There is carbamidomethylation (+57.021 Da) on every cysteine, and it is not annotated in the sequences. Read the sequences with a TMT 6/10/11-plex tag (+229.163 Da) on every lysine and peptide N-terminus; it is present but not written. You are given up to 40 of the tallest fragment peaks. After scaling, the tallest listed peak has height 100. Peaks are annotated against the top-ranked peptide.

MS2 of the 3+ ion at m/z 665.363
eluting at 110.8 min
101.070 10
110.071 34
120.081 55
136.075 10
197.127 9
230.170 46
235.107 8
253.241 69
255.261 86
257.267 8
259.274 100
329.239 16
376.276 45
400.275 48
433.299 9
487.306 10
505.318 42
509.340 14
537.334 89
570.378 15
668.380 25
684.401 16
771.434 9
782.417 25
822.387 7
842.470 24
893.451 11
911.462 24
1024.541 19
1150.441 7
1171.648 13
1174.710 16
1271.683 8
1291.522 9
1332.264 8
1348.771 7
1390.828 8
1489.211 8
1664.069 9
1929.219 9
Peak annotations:
- immonium Q, 101.070
- immonium H, 110.071
- immonium F, 120.081
- immonium Y, 136.075
- cleaved tag, 230.170
- int(FS), 235.107
- b1, 329.239
- y1, 376.276
- b2, 400.275
- y2-H2O, 487.306
- y2, 505.318
- a3, 509.340
- b3, 537.334
- y3, 668.380
- b4, 684.401
- b5, 771.434
- y4, 782.417
- b6, 842.470
- y5-H2O, 893.451
- y5, 911.462
- y6, 1024.541
Ranking:
  VAHFSAQLENYEK - 0.99
Modifications: only the fixed ones; Calculated mass: 1993.0675 Da; Protein match: Alpha-soluble NSF attachment protein (MGAL_10B080454, A0A8B6BFS9); Location: 26-38; Residues whose order the peaks leave open: none

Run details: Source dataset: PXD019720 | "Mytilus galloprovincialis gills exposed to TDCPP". Material from Mytilus galloprovincialis was analysed. Conditions of this sample: run type: fraction series; material: gills; mixed conditions: control, solvent control (acetone) and TDCPP 10 µg/L at 7 and 28 days; extract: high pH reversed-phase peptide fraction; fraction: fraction 7. Digestion: trypsin. Measurements were performed with LTQ Orbitrap Elite as the instrument.